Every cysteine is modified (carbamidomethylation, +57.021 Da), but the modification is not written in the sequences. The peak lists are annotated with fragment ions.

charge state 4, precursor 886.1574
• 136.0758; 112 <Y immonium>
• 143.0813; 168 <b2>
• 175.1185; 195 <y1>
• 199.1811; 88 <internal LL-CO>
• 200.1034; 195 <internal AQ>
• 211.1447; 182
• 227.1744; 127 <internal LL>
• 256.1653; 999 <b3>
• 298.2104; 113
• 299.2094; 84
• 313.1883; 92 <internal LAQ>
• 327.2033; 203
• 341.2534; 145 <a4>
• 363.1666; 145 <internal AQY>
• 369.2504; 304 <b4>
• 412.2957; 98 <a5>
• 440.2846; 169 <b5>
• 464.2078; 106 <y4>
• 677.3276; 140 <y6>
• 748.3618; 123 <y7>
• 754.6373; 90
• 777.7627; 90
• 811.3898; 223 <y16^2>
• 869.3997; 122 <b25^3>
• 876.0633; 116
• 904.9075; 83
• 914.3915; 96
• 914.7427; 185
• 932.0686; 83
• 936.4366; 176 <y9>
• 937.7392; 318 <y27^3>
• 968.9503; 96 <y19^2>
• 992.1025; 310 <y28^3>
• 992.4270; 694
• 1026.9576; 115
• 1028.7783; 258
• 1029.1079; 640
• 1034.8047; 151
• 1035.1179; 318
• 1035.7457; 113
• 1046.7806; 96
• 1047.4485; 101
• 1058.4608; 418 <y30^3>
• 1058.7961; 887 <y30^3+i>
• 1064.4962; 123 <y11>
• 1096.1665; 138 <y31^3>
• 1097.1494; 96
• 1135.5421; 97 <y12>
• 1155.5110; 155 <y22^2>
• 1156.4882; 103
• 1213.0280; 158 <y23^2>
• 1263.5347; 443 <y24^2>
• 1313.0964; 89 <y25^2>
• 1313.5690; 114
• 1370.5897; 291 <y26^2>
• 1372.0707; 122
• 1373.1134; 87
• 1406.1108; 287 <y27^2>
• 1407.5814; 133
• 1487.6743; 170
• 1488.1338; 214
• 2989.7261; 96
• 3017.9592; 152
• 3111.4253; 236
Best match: AALLAQYADVTDEEDEADKKDDAGASTANVSSDR (firm, 99%)
Calculated mass: 3540.5976 Da; Precursor mass error: +0.8 ppm; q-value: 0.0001; Protein match: Coiled-coil domain-containing protein 43 (Ccdc43, Q9CR29); Residues: 127-160; Observed mass: 3540.600 Da

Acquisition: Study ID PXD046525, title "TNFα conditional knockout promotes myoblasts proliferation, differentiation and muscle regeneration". Source species: Mus musculus. The proteins underwent trypsin digestion. Precursors were fragmented using HCD; instrument: Orbitrap Exploris 480.